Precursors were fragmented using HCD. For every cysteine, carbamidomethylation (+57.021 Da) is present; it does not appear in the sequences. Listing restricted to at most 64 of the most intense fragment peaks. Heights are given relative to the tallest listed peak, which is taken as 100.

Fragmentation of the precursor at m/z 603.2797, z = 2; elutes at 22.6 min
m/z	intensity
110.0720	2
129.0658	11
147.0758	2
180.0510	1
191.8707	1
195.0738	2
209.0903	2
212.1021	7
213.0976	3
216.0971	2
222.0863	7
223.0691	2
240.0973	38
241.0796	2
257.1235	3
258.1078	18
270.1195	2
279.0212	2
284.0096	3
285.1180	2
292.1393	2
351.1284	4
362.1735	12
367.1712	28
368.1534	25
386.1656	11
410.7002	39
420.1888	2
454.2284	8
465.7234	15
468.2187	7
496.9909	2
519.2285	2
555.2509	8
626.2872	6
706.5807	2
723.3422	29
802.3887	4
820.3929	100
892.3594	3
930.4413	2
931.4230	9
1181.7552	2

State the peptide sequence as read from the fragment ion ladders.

A neutral mass of 1204.545 Da follows from the precursor at m/z 603.2797 with charge 2+.

From a start of water plus a proton (19.018), the y ions read from the C-terminal end:
y2 213.0976: +194.0798 = a gap (could be G + H, in either order)
y3 270.1195: +57.0219 = G
y4 367.1712: +97.0517 = P
y5 468.2187: +101.0475 = T
y6 555.2509: +87.0322 = S
y7 626.2872: +71.0363 = A
y8 723.3422: +97.0550 = P
y9 820.3929: +97.0507 = P
MH+ minus the last y ion: 385.16 = a gap (residues unknown)

The b ions, taken from the N-terminus, build up from a proton (1.007):
b2 258.1078: +257.1005 = a gap (could be A + W, or C(+57.02) + P, or E + Q, in either order)
b3 386.1656: +128.0578 = Q

Combined: {257.1005}QPPASTPG{194.0798}. These steps give only the mass of each gap.

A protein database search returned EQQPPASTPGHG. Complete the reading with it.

The gap of 257.1005 is EQ, calculated 257.101.
The gap of 194.0798 is HG, calculated 194.080.
Whole peptide: calculated 1204.547 Da, measured 1204.545.

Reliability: near certain
Peak labels:
y9	820.39
y9^2+	410.70
b2-H2O	240.10
y8	723.34
y4	367.17
b3-H2O	368.15
b2	258.11
y10-H2O^2+	465.72
y8^2+	362.17
b3	386.17
y10-NH3	931.42
int PPAST	454.23
y6	555.25
y5	468.22
y7	626.29
y9-H2O	802.39
int QQ	257.12
y2	213.10
y3	270.12
y10-H2O	930.44
int PGH	292.14
b2-NH3	241.08
H immonium	110.07